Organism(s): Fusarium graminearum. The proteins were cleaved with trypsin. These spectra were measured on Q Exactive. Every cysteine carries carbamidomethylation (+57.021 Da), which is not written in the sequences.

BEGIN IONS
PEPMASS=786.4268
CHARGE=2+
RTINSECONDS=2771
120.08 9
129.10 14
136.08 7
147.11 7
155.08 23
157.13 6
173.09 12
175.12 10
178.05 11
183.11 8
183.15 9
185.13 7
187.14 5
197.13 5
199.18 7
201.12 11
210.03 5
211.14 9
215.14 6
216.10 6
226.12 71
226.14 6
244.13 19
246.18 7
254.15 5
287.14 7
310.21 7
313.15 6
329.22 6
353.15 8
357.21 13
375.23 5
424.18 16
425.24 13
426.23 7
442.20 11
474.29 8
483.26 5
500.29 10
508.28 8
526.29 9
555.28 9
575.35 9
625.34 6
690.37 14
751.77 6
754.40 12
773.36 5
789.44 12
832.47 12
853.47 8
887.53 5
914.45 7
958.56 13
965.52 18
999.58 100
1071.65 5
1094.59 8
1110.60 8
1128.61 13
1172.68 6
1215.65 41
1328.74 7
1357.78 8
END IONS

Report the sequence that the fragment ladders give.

The 2+ precursor at m/z 786.4268 corresponds to a neutral mass of 1570.839 Da.

y series, reading in from the C-terminus, initial value water plus a proton (19.018):
y1 147.11: +128.09 = K
y2 246.18: +99.07 = V
y3 375.23: +129.05 = E
y4 474.29: +99.06 = V
y5 575.35: +101.06 = T
y6 690.37: +115.02 = D
y7 789.44: +99.07 = V
y9 999.58: +210.14 = maybe L/I + P; order not shown
y10 1128.61: +129.03 = E
y11 1215.65: +87.04 = S
y12 1328.74: +113.09 = L/I
Mass difference, last y ion to MH+: 243.11 = maybe D + K, or G + W; order not shown

b-ion series, N-terminus onward, starting at 1.007 (a proton):
b2 173.09: +172.08 = maybe A + T; order not shown
b3 244.13: +71.04 = A
b4 357.21: +113.08 = L/I

Reading, N- to C-terminus: <172.08>ALSE<210.14>VDTVEVK (unresolved stretches are given as masses). Leu and Ile weigh the same, so both are written L.

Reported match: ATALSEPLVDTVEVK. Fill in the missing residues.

The gap of 172.08 is AT, calculated 172.085.
The gap of 210.14 is PL, calculated 210.137.
Calculated mass 1570.845 Da; observed 1570.839 Da.

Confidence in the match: secure, 99%
Assigned peaks: 129.10 y1-H2O+, 147.11 y1+, 155.08 b2-H2O+, 157.13 internal-AL-CO, 173.09 b2+, 183.11 internal-LS-H2O, 183.15 internal-PL-CO, 185.13 internal-AL, 201.12 internal-LS, 211.14 internal-PL, 226.12 b3-H2O+, 244.13 b3+, 246.18 y2+, 310.21 internal-PLV, 329.22 a4+, 357.21 b4+, 375.23 y3+, 425.24 internal-PLVD, 426.23 b5-H2O+, 474.29 y4+, 500.29 y9++, 526.29 internal-PLVDT, 555.28 b6-H2O+, 575.35 y5+, 690.37 y6+, 789.44 y7+, 999.58 y9+, 1110.60 y10-H2O+, 1128.61 y10+, 1215.65 y11+, 1328.74 y12+